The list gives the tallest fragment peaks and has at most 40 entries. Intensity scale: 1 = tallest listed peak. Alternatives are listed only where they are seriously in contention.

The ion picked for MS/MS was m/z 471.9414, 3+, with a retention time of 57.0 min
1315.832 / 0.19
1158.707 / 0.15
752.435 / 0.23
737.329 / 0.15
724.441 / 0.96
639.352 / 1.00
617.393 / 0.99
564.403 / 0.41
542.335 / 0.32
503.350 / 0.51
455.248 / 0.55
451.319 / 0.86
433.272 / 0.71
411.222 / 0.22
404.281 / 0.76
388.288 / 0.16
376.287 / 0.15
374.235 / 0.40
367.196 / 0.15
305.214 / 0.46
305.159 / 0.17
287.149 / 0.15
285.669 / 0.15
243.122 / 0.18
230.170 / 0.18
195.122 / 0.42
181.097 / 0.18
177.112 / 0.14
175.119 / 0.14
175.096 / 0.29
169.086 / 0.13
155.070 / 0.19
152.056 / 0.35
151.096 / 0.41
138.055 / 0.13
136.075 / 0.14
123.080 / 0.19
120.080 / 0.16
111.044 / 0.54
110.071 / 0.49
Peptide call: [TMTpro]-AGHS[Phospho]LIK[TMTpro], 99%
PTMs: a TMTpro tag on the N-terminus, phosphorylation on S4 and a TMTpro tag on K7; Calculated monoisotopic mass: 1412.8038 Da; Explained intensity: 34%; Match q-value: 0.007; Measured neutral mass: 1412.802 Da; Order not fixed by the main ion series: A1-G2
Fragment annotation:
1315.832 / 0.19 [?]
1158.707 / 0.15 [?]
752.435 / 0.23 [b5-H3PO4]
737.329 / 0.15 [b4]
724.441 / 0.96 [?]
639.352 / 1.00 [b4-H3PO4]
617.393 / 0.99 [?]
564.403 / 0.41 [y2]
542.335 / 0.32 [a3]
503.350 / 0.51 [?]
455.248 / 0.55 [?]
451.319 / 0.86 [y1]
433.272 / 0.71 [b2]
411.222 / 0.22 [?]
404.281 / 0.76 [?]
388.288 / 0.16 [?]
376.287 / 0.15 [?]
374.235 / 0.40 [?]
367.196 / 0.15 [?]
305.214 / 0.46 [intact tag]
305.159 / 0.17 [?]
287.149 / 0.15 [?]
285.669 / 0.15 [b3²⁺]
243.122 / 0.18 [?]
230.170 / 0.18 [?]
195.122 / 0.42 [?]
181.097 / 0.18 [?]
177.112 / 0.14 [?]
175.119 / 0.14 [?]
175.096 / 0.29 [?]
169.086 / 0.13 [?]
155.070 / 0.19 [?]
152.056 / 0.35 [?]
151.096 / 0.41 [?]
138.055 / 0.13 [?]
136.075 / 0.14 [?]
123.080 / 0.19 [?]
120.080 / 0.16 [?]
111.044 / 0.54 [?]
110.071 / 0.49 [Imm-H]

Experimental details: The sample analysed here came from Mus musculus. Conditions of this sample: material: chondrocytes; extract: phosphopeptide enriched (Fe-NTA); fraction: 02. Proteins were subjected to digestion with trypsin. The mass spectrometer used for acquisition was Orbitrap Fusion Lumos.